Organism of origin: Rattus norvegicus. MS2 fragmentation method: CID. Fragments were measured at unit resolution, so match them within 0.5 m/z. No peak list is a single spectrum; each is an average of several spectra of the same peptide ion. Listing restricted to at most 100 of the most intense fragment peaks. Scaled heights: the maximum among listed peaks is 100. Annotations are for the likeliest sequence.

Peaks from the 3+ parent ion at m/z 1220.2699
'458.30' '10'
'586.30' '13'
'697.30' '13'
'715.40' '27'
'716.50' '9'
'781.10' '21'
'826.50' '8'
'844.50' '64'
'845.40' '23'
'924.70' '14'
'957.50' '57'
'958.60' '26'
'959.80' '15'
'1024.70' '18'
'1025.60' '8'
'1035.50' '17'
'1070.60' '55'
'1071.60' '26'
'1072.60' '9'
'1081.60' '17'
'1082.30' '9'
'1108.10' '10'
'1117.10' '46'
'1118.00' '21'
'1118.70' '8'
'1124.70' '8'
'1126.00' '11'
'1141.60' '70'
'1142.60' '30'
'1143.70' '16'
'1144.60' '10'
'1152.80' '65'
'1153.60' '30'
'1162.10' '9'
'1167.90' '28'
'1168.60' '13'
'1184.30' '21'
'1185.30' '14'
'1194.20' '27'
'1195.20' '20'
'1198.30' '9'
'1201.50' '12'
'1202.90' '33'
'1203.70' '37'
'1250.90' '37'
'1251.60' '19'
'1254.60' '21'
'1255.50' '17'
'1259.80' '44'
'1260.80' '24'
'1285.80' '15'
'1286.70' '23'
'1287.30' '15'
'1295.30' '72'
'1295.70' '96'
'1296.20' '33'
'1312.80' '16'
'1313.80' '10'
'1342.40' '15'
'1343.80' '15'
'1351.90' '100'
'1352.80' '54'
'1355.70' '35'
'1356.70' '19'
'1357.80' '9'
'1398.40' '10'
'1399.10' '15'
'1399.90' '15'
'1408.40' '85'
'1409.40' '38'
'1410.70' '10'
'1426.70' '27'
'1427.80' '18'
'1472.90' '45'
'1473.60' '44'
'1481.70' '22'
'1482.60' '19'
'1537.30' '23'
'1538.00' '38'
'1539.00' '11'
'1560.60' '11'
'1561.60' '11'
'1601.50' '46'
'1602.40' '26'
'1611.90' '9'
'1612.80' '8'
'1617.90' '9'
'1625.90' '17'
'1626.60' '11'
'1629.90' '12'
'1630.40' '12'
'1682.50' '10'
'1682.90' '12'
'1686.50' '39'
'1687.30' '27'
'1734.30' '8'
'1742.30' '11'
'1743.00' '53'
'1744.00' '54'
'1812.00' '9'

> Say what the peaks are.
y4 (458.30), y5 (586.30), y6 (715.40), y7 (844.50), y8 (957.50), y9 (1070.60), y10 (1141.60), y11 (1254.60), y12 (1355.70), y13 (1426.70), y15 (1611.90), y17 (1812.00), y24^2+ (1312.80), y28^2+ (1481.70), y30^2+ (1625.90), y31^2+ (1682.50), b6 (697.30), b10 (1035.50), b14 (1560.60), b14^2+ (781.10), b17^2+ (924.70), b19^2+ (1024.70), b20^2+ (1081.60), b21^2+ (1117.10), b22^2+ (1152.80), b23^2+ (1202.90), b24^2+ (1259.80), b25^2+ (1295.30), b26^2+ (1351.90), b27^2+ (1408.40), b28^2+ (1472.90), b29^2+ (1537.30), b30^2+ (1601.50), b31^2+ (1629.90), b32^2+ (1686.50), b33^2+ (1743.00), b27-H2O^2+ (1399.10), b32^3+ or y10-NH3 (1124.70), y6 isotope (716.50), y7 isotope (845.40), y8 isotope (958.60), y9 isotope (1071.60), y10 isotope (1142.60), y11 isotope (1255.50), y12 isotope (1356.70), y13 isotope (1427.80), b14 isotope (1561.60), y15 isotope (1612.80)

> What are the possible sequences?
SAHLC(cam)QPAGIHIC(cam)DGTEAENAATLALLEEQGLIR
ID confidence: confident

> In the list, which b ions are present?
b6, b10, b14, b17, b19, b20, b21, b22, b23, b24, b25, b26, b27, b28, b29, b30, b31, b32 and b33.

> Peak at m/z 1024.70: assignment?
m/z 1024.70 is assigned as b19^2+, that is, the first 19 residues (SAHLCQPAGIHICDGTEAE), charge 2+.

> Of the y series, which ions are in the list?
y4, y5, y6, y7, y8, y9, y10, y11, y12, y13, y15, y17, y24, y28, y30 and y31.

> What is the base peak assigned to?
m/z 1351.90 represents b26^2+, namely the first 26 residues (SAHLCQPAGIHICDGTEAENAATLAL), charge 2+.